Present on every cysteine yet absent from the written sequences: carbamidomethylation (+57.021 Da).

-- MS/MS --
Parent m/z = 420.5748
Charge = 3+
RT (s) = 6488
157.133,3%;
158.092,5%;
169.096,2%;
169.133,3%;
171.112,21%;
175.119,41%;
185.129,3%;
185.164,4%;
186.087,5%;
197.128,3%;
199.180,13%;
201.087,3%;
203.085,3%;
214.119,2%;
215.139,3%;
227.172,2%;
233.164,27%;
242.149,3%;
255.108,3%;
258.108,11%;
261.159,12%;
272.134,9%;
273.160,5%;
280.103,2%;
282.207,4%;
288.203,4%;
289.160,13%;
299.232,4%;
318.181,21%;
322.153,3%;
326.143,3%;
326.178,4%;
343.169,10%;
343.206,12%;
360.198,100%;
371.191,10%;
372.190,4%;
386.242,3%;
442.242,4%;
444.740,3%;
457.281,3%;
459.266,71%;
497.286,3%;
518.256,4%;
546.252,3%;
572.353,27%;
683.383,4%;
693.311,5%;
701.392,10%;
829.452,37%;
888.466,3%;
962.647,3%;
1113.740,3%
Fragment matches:
175.119: y_1
289.160: y_2
360.198: y_3
459.266: y_4
572.353: y_5
701.392: y_6
829.452: y_8
171.112: b_2
318.181: b_3
158.092: y_1-NH3
272.134: y_2-NH3
343.169: y_3-NH3
442.242: y_4-NH3
683.383: y_6-H2O
186.087: int AN
201.087: int AE
233.164: int LF-CO
242.149: int LGA
258.108: int GAE
261.159: int LF
371.191: int LGAE
Likeliest peptide: GLFLGAELVANR (confidence 0.99)
PTMs: none
Explained intensity: 78%
Bonds covered: 9 of 11
Protein match: Taurine--pyruvate aminotransferase (tpa, Q5LVM7)
Position in protein: 386-397
Measured neutral mass: 1258.703 Da

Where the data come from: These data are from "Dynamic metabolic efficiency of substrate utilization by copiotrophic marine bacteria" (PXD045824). Species in the dataset: Alteromonas macleodii and Ruegeria pomeroyi DSS-3. The sample: strain: DSS-3; material: cells; medium: acetate. Proteins were subjected to digestion with trypsin. Instrument | Orbitrap Fusion.